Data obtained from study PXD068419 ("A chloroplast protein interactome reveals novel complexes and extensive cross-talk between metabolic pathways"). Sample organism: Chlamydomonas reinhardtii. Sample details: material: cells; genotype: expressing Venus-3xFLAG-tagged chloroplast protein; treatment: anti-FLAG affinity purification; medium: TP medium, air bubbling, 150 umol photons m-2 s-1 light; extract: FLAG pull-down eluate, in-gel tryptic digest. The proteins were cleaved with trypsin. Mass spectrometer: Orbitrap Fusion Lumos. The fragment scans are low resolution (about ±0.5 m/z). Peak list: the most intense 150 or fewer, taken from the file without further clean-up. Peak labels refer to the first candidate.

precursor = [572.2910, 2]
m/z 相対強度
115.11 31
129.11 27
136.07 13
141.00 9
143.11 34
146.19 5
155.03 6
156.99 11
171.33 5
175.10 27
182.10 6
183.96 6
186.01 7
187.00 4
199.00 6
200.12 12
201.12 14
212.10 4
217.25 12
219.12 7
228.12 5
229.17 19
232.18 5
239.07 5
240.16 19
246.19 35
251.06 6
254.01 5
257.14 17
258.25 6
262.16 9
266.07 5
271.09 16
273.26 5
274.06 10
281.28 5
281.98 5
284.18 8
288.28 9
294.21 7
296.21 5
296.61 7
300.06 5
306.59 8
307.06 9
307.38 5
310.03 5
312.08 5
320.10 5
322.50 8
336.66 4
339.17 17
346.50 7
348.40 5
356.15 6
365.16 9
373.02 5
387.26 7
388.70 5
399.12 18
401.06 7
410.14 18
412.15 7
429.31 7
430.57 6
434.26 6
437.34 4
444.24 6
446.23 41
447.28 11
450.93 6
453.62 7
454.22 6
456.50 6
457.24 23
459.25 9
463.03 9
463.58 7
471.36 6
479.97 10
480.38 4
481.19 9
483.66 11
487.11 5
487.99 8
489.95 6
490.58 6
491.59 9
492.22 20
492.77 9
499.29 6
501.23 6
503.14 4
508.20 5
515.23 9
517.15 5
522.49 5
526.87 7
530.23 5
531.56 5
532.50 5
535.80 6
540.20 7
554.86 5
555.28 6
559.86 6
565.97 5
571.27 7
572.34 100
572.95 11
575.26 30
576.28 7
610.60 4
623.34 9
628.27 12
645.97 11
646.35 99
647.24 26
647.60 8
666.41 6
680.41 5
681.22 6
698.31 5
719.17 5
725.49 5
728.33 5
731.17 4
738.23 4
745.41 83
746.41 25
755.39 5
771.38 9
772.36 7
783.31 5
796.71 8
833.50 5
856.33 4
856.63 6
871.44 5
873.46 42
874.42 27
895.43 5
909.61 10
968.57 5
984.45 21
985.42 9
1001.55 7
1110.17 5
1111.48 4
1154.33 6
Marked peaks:
175.10	y1
246.19	y2
446.23	y4
575.26	y5
288.28	y5(2+)
646.35	y6
745.41	y7
873.46	y8
1001.55	y9
143.11	b2
271.09	b3
399.12	b4
698.31	b7
228.12	y2-H2O
229.17	y2-NH3
628.27	y6-H2O
728.33	y7-NH3
984.45	y9-NH3
680.41	b7-H2O
115.11	a2
447.28	y4 13C
576.28	y5 13C
647.24	y6 13C
746.41	y7 13C
874.42	y8 13C
985.42	y9-NH3 13C
Candidate: AAQQVAEAEAR (99%)
Modified residues: none; Theoretical neutral mass: 1142.5680 Da; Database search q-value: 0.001; Species: Chlamydomonas reinhardtii; Precursor neutral mass: 1142.567 Da; Order not shown by the fragments: A8-E9